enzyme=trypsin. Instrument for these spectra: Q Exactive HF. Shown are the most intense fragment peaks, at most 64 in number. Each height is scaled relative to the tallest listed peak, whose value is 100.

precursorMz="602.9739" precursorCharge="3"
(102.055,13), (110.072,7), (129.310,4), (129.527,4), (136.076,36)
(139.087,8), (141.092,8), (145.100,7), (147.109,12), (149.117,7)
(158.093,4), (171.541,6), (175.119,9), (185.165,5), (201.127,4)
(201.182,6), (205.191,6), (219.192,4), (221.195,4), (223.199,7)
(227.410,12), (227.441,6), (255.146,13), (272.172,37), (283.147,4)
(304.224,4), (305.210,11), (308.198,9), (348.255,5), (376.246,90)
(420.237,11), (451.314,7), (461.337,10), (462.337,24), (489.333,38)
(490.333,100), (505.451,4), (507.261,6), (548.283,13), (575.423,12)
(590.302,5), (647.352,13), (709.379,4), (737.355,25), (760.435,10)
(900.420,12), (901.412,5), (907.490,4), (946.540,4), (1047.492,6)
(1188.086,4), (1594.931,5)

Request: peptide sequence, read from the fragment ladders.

The precursor, m/z 602.9739 with charge state 3+, has neutral mass 1805.900 Da.

y series, reading in from the C-terminus, initial value water plus a proton (19.018):
y1 175.119: +156.101 = R
y2 272.172: +97.053 = P
y4 548.283: +276.111 = maybe E + F; order not shown
y5 647.352: +99.069 = V
y6 760.435: +113.083 = L/I
y7 907.490: +147.055 = F
From the last y ion to the whole peptide (MH+): 899.42 = a stretch of undetermined residues

From a start of one proton (1.007), the b ions read from the N-terminal end:
b1 420.237: +419.230 = D with the terminal +304.21
b2 507.261: +87.024 = S
b4 737.355: +230.094 = maybe E + T, or M + V; order not shown
b5 900.420: +163.065 = Y
b6 1047.492: +147.072 = F

Sequence with mass gaps: [iTRAQ8plex]-DS{230.094}YFLV{276.111}PR. Mass does not tell L from I, so L stands for either.

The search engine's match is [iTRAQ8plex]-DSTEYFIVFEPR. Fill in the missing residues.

TE accounts for the 230.094 gap (calc. 230.090).
FE accounts for the 276.111 gap (calc. 276.111).
Whole peptide: calculated 1805.914 Da, measured 1805.900.

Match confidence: 99%
Peak annotations:
| m/z | ion |
|---|---|
| 175.12 | y1 |
| 272.17 | y2 |
| 548.28 | y4 |
| 647.35 | y5 |
| 760.44 | y6 |
| 907.49 | y7 |
| 420.24 | b1 |
| 507.26 | b2 |
| 737.36 | b4 |
| 900.42 | b5 |
| 1047.49 | b6 |
| 158.09 | y1-NH3 |
| 255.15 | y2-NH3 |
| 590.30 | b3-H2O |
| 102.06 | Imm-E |
| 136.08 | Imm-Y |
| 305.21 | whole tag |